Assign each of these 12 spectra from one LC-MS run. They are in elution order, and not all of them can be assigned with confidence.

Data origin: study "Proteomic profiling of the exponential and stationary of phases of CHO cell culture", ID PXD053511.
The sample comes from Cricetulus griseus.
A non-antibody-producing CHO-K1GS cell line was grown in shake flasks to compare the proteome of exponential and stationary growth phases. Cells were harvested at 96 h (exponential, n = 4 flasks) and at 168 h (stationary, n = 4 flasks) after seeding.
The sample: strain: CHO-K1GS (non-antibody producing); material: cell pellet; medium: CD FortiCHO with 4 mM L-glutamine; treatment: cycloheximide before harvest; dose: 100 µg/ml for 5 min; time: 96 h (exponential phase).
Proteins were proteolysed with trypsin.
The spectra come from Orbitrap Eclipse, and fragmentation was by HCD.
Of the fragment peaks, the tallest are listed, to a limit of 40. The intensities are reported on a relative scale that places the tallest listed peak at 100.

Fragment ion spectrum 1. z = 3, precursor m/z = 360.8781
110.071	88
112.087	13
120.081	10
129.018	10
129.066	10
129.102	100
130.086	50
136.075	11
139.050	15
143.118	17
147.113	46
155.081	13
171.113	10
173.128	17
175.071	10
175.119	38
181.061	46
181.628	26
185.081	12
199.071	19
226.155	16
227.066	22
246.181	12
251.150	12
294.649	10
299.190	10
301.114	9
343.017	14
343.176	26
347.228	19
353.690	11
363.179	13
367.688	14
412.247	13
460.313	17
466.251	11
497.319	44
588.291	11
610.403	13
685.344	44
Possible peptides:
#1 AGENVLPPKR | 0.90
Matched peaks: 175.119 [y1 +R], 497.319 [y4 +PPK], 610.403 [y5 +L], 129.066 [b2 +AG], 112.087 [R-17 immonium]

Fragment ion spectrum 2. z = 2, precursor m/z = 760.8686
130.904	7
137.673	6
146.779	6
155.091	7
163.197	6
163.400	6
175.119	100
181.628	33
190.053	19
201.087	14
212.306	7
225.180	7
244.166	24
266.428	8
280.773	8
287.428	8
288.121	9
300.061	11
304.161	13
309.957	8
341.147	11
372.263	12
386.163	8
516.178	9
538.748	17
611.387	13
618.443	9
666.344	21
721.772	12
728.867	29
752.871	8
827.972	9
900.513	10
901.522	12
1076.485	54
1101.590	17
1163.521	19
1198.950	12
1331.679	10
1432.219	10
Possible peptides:
#1 (+42.01)-M(+15.99)TENSTSTPAAKPK | 0.90
Matched peaks: 244.166 [y2 +PK], 372.263 [y3 +K], 611.387 [y6 +PAA], 900.513 [y9 +TST], 1101.590 [y11 +NS], 1331.679 [y13 +TE], 666.344 [y13^2], 190.053 [b1 +(+42.01)-M(+15.99)], 516.178 [b4-18], 728.867 [precursor-64^2]

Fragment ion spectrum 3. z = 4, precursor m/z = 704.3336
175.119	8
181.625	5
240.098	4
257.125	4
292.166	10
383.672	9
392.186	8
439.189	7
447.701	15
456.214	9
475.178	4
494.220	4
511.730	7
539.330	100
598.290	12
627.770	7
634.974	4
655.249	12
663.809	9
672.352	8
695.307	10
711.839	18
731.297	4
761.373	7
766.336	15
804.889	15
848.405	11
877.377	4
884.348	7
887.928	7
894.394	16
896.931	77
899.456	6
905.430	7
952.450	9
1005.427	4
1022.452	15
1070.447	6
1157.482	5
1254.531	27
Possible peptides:
#1 YKSDSGQQQPSSVGNQSHSASDPGPIR | 0.90
Matched peaks: 175.119 [y1 +R], 539.330 [y5], 899.456 [y9], 711.839 [y14^2], 761.373 [y15^2 +V], 804.889 [y16^2 +S], 848.405 [y17^2 +S], 896.931 [y18^2 +P], 598.290 [y18^3], 292.166 [b2 +YK], 494.220 [b4 +SD], 766.336 [b7 +SGQ], 383.672 [b7^2], 894.394 [b8 +Q], 447.701 [b8^2], 1022.452 [b9 +Q], 511.730 [b9^2], 887.928 [y18-18^2], 952.450 [y19-17^2], 439.189 [b8-17^2], 1005.427 [b9-17], 257.125 [int. QQ]

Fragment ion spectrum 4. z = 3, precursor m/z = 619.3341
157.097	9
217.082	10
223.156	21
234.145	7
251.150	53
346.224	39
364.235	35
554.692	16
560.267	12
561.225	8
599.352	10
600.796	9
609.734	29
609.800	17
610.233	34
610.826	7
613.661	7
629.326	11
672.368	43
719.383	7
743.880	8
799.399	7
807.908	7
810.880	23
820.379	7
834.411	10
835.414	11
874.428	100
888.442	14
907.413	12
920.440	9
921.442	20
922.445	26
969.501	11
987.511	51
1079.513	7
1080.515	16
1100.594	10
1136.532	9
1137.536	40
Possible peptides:
#1 KLQSAAPSADSKPVDVSR | 0.90
Matched peaks: 672.368 [y6], 629.326 [y12^2], 743.880 [y15^2 +SAA], 807.908 [y16^2 +Q], 599.352 [b6], 969.501 [b10], 799.399 [y16-17^2], 613.661 [precursor-17^3]

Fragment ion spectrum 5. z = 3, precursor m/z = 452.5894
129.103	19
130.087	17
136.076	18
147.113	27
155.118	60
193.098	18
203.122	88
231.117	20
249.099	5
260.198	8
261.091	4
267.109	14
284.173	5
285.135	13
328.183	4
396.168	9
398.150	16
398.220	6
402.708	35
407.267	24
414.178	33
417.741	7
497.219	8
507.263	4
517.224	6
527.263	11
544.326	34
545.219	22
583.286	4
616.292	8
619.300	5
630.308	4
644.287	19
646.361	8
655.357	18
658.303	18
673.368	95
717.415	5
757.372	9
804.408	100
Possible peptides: no peptide assigned
Seems to contain ions of: VMEHFIK/2 at m/z 452.24, with 147.113 [y1], 231.117 [b2], 260.198 [y2], 407.267 [y3], 497.219 [b4], 544.326 [y4], 644.287 [b5], 673.368 [y5], 757.372 [b6], 804.408 [y6]

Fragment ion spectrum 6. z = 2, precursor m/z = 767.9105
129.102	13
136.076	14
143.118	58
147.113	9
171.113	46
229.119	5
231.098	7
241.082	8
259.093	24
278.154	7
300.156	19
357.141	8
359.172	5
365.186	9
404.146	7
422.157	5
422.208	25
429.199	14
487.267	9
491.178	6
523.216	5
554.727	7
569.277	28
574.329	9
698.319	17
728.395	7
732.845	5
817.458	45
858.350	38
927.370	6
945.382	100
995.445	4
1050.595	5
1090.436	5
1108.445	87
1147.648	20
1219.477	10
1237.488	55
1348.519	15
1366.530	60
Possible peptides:
#1 KLESFLAQDQDLK | 0.60
Matched peaks: 147.113 [y1 +K], 129.102 [y1-18]

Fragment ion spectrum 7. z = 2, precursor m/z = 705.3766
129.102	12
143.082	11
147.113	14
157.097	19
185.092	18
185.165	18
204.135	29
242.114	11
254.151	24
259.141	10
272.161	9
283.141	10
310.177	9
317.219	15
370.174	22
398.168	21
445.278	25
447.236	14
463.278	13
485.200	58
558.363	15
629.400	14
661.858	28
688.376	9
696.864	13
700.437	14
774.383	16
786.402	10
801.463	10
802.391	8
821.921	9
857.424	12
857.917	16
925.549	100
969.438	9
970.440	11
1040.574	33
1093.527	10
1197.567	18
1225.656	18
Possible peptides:
#1 SPGQDPQAALGALGK | 0.99
Matched peaks: 147.113 [y1 +K], 204.135 [y2 +G], 317.219 [y3 +L], 445.278 [y5 +GA], 558.363 [y6 +L], 629.400 [y7 +A], 700.437 [y8 +A], 925.549 [y10 +PQ], 463.278 [y10^2], 1040.574 [y11 +D], 1225.656 [y13 +GQ], 661.858 [y14^2 +P], 185.092 [b2 +SP], 242.114 [b3 +G], 370.174 [b4 +Q], 485.200 [b5 +D], 1093.527 [b12], 129.102 [y1-18], 157.097 [a2], 696.864 [precursor-17^2], 143.082 [int. AA], 283.141 [int. PGQ], 398.168 [int. PGQD]
Likely also present: ASLLQNESTNEQLQIHYK/3 at m/z 706.03, with 272.161 [b3], 310.177 [y2], 447.236 [y3], 688.376 [y5], 801.463 [y6]

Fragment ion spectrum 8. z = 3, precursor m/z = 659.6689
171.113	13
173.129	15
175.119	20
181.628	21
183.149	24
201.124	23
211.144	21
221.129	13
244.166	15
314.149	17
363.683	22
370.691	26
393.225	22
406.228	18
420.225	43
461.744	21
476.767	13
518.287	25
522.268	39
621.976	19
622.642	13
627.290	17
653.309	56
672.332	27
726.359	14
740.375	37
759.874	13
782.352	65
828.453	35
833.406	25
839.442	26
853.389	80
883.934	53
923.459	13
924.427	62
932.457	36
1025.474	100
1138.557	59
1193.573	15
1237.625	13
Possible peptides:
#1 LPTFGSHVLTAAEMEAFR | 0.99
Matched peaks: 175.119 [y1 +R], 393.225 [y3 +AF], 522.268 [y4 +E], 653.309 [y5 +M], 782.352 [y6 +E], 853.389 [y7 +A], 924.427 [y8 +A], 1025.474 [y9 +T], 1138.557 [y10 +L], 1237.625 [y11 +V], 759.874 [y14^2 +GSH], 833.406 [y15^2 +F], 883.934 [y16^2 +T], 932.457 [y17^2 +P], 621.976 [y17^3], 211.144 [b2 +LP], 740.375 [b7], 370.691 [b7^2], 839.442 [b8 +V], 420.225 [b8^2], 476.767 [b9^2 +L], 923.459 [y17-18^2], 518.287 [b10-18^2], 183.149 [a2], 627.290 [int. PTFGSH]

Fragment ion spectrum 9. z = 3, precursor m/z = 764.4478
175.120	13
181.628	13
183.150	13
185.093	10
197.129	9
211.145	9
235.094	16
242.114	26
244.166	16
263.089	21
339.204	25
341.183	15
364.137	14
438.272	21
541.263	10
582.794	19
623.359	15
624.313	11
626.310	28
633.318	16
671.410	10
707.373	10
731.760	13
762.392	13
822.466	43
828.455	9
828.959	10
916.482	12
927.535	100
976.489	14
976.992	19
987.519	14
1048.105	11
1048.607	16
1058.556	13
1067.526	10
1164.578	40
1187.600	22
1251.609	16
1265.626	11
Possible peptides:
#1 VPLQPIPTSLPPQIPDGLRPR | 0.90
Matched peaks: 175.120 [y1 +R], 623.359 [y11^2], 822.466 [y15^2], 927.535 [y17^2 +PI], 1048.105 [y19^2 +LQ], 197.129 [b2 +VP], 438.272 [b4 +LQ], 339.204 [int. PLQ], 1048.607 [y19^2 M+1]

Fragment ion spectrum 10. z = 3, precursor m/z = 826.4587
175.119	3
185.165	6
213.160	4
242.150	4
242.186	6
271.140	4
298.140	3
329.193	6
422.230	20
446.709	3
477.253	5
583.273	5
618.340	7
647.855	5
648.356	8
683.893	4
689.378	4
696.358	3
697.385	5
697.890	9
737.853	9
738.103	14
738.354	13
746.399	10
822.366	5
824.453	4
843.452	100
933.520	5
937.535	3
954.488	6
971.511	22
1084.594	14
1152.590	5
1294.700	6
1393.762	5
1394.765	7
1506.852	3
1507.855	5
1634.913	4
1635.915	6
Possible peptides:
#1 LKPEALGDISVGNVLQPGAGAIMAR | 0.90
Matched peaks: 175.119 [y1 +R], 618.340 [y6], 689.378 [y7 +A], 746.399 [y8 +G], 843.452 [y9 +P], 422.230 [y9^2], 971.511 [y10 +Q], 1084.594 [y11 +L], 242.186 [b2 +LK], 824.453 [b8], 937.535 [b9 +I], 1294.700 [b13], 647.855 [b13^2], 1393.762 [b14 +V], 697.385 [b14^2], 1506.852 [b15 +L], 1634.913 [b16 +Q], 954.488 [y10-17], 1635.915 [y17-18], 185.165 [int. VL-28], 213.160 [int. VL], 242.150 [int. LQ], 271.140 [int. VGN], 298.140 [int. PEA], 583.273 [int. PEALGD], 648.356 [b13^2 M+1], 1394.765 [b14 M+1], 1507.855 [b15 M+1]

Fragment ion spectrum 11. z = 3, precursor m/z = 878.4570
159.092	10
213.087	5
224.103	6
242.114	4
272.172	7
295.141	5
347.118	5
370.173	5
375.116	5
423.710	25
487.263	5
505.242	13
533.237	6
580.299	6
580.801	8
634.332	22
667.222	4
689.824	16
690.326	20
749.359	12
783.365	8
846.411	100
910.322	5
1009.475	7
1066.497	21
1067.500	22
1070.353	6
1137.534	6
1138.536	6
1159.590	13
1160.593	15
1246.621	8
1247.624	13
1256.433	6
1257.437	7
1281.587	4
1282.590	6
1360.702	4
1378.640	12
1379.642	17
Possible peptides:
#1 QITVIDSPC(+57.02)FIISPC(+57.02)NSSAALALR | 0.60
Matched peaks: 1159.590 [y11], 580.299 [y11^2], 1246.621 [y12 +S], 580.801 [y11^2 M+1], 1160.593 [y11 M+1]
Likely also present: DGSDYEGWC(+57.02)WPGSAGYPDFTNPR/3 at m/z 878.70, with 272.172 [y2], 375.116 [b4], 487.263 [y4], 634.332 [y5], 667.222 [b6], 749.359 [y6], 846.411 [y7], 910.322 [b8], 1009.475 [y8], 1066.497 [y9], 1070.353 [b9], 1137.534 [y10], 1256.433 [b10], 1281.587 [y12], 1378.640 [y13]

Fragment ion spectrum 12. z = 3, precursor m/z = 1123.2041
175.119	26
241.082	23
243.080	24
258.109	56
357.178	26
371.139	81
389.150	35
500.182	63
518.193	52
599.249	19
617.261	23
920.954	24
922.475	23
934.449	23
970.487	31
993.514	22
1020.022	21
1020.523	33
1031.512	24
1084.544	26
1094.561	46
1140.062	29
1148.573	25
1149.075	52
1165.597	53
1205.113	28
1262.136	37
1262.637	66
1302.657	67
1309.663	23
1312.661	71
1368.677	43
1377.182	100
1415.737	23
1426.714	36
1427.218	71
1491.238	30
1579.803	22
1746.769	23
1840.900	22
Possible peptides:
#1 LGALEEPDVTGQLADLPDYYSWGEELTETR | 0.60
Matched peaks: 175.119 [y1 +R], 934.449 [y8]
Likely also present: EMQEVETNLQEVVFDYLHATAYQNTALGR/3 at m/z 1123.88, with 389.150 [b3], 518.193 [b4], 617.261 [b5], 922.475 [y8], 993.514 [y9], 1094.561 [y10], 1165.597 [y11], 1302.657 [y12], 1415.737 [y13], 1840.900 [y16]